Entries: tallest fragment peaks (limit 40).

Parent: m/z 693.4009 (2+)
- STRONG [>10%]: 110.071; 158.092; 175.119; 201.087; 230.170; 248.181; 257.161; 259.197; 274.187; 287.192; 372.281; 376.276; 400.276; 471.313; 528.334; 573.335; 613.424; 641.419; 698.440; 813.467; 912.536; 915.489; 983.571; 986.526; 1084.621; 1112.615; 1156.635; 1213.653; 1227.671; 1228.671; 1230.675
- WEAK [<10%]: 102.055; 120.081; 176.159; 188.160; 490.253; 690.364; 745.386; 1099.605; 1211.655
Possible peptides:
- (+229.16)-GIAGLGDVAEVR (prob. 99%)
Modified residues: a TMT 6/10/11-plex tag on the N-terminus
Error: -0.3 ppm
Share of listed intensity explained: 76%
Cleavages seen: 11 of 11
Taxon: Rattus norvegicus
Neutral mass: 1384.787 Da
Order not fixed by the main ion series: none
Matched peaks: {"y1": 175.119, "y2": 274.187, "y5": 573.335, "y7": 745.386, "y9": 915.489, "y10": 986.526, "y11": 1099.605, "b1": 287.192, "b2": 400.276, "b3": 471.313, "b4": 528.334, "b5": 641.419, "b6": 698.440, "b7": 813.467, "b8": 912.536, "b9": 983.571, "b10": 1112.615, "y1-NH3": 158.092, "y2-NH3": 257.161, "a1": 259.197, "a2": 372.281, "a5": 613.424, "a10": 1084.621, "internal AE": 201.087, "imm. E": 102.055, "cleaved tag": 230.170}

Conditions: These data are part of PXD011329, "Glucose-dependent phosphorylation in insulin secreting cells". The sample material stems from Rattus norvegicus. Sample conditions: strain: INS-1E; material: cell lysate; medium: Krebs-Ringer bicarbonate HEPES buffer; multiplexed conditions: high glucose 16.7 mM and low glucose 2.5 mM at 5, 30 and 60 min. Cleaved with trypsin. Data were collected on LTQ Orbitrap Elite.